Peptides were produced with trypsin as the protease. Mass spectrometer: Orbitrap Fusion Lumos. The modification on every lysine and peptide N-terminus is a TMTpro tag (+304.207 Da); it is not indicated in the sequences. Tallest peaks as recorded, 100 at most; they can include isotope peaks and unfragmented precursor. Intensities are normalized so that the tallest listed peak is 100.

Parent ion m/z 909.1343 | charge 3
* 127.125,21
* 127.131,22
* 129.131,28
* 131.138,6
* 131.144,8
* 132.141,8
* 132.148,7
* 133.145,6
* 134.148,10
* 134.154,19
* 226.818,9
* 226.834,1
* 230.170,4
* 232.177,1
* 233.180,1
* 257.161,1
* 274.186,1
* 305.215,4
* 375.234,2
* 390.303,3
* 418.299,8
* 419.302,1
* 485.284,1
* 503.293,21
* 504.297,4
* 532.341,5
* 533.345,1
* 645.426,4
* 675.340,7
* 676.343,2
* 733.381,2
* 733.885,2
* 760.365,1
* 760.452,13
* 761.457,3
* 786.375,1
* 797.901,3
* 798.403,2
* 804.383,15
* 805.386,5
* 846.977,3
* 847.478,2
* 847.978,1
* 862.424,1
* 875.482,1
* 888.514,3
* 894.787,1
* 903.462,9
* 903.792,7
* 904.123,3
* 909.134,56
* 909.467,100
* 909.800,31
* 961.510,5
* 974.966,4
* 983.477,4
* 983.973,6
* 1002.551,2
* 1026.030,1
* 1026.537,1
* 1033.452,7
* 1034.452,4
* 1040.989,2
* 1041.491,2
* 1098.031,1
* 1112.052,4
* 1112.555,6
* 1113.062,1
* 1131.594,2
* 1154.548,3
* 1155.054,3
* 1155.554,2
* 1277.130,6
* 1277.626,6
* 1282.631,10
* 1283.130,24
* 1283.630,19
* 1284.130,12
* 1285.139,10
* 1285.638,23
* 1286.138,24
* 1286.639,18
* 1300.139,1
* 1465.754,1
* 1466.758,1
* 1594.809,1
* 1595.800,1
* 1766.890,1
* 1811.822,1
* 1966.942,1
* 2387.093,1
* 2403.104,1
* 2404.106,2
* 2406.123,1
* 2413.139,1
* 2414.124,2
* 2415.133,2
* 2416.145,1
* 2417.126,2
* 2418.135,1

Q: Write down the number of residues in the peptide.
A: The peptide is 19 residues long.

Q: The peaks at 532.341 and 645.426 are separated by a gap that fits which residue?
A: Observed difference: 113.085. Matching residue: leucine or isoleucine (L/I). Residue mass: 113.084.

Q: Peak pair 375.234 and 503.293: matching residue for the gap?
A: Subtraction gives 128.059, which matches the residue mass of glutamine (Q) (128.059).

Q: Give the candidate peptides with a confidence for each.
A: LNLDQNEEKGGDEGDQTVR - 0.99

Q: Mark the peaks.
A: {"127.125": "reporter", "127.131": "reporter", "129.131": "reporter", "131.138": "reporter", "131.144": "reporter", "132.141": "reporter", "132.148": "reporter", "133.145": "reporter", "134.148": "reporter", "134.154": "reporter", "257.161": "y2-NH3", "274.186": "y2", "305.215": "tag ion", "375.234": "y3", "390.303": "a1", "418.299": "b1", "419.302": "b1 13C", "485.284": "y4-H2O", "503.293": "y4", "504.297": "y4 13C", "532.341": "b2", "533.345": "b2 13C", "645.426": "b3", "675.340": "y6", "676.343": "y6 13C", "733.381": "y11^2+", "733.885": "y11^2+ 13C", "760.452": "b4", "761.457": "b4 13C", "786.375": "y7-H2O", "797.901": "y12^2+", "798.403": "y12^2+ 13C", "804.383": "y7", "805.386": "y7 13C", "846.977": "b9^2+", "847.478": "b9^2+ 13C", "847.978": "b9^2+ 13C2", "862.424": "y13^2+", "875.482": "b10^2+", "888.514": "b5", "903.462": "precursor-NH3^3+", "903.792": "precursor-NH3^3+ 13C", "904.123": "precursor-NH3^3+ 13C2", "909.134": "precursor^3+", "909.467": "precursor^3+ 13C", "909.800": "precursor^3+ 13C2", "961.510": "b12^2+", "974.966": "y15-NH3^2+", "983.477": "y15^2+", "983.973": "y15^2+ 13C", "1002.551": "b6", "1026.030": "b13^2+", "1026.537": "b13^2+ 13C", "1033.452": "y10", "1034.452": "y10 13C", "1040.989": "y16^2+", "1041.491": "y16^2+ 13C", "1112.052": "b15^2+", "1112.555": "b15^2+ 13C", "1113.062": "b15^2+ 13C2", "1131.594": "b7", "1154.548": "y18^2+", "1155.054": "y18^2+ 13C", "1155.554": "y18^2+ 13C2", "1465.754": "y11", "1466.758": "y11 13C", "1594.809": "y12", "1595.800": "y12 13C"}

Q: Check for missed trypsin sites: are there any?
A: The number of missed sites is 1: after K9.

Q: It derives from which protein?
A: DnaK deletion suppressor protein (dksA, Q6MHM2), residues 43 to 61.

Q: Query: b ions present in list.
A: b1, b2, b3, b4, b5, b6, b7, b9, b10, b12, b13 and b15.